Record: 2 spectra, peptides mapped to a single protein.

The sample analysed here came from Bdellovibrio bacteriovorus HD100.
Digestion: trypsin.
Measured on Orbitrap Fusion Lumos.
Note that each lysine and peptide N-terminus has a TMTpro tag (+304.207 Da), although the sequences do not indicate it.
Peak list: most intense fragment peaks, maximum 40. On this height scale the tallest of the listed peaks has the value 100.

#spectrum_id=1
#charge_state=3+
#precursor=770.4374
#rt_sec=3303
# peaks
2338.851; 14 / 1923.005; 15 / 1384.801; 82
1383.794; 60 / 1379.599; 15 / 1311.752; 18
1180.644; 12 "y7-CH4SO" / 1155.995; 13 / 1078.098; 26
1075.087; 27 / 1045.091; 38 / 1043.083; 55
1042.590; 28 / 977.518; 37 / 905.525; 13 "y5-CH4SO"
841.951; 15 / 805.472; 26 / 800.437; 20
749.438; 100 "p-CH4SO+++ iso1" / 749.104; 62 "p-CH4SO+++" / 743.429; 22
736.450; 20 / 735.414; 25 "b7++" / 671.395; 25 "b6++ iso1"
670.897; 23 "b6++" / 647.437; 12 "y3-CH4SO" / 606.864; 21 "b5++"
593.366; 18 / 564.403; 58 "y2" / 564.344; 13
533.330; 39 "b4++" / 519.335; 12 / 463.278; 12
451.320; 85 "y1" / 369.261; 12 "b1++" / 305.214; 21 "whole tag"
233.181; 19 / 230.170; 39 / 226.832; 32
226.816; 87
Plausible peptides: {"KQAEFQEEM(ox)LK": 0.99}

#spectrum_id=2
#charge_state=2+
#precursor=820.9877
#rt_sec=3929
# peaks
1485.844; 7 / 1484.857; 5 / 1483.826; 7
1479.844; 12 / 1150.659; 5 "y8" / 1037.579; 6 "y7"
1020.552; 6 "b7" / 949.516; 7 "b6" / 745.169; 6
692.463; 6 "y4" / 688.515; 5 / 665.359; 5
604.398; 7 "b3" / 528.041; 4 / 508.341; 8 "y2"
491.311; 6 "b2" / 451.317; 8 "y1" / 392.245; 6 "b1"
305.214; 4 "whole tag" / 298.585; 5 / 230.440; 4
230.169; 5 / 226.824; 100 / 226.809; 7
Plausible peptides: {"SVLSEEALGK": 0.99}

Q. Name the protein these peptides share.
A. OmpH protein (ompH, Q6MMX8).

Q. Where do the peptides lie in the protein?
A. SVLSEEALGK (75-84), KQAEFQEEMLK (85-95).

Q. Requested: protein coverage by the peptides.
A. Sequence coverage: 21/166 residues, 13%.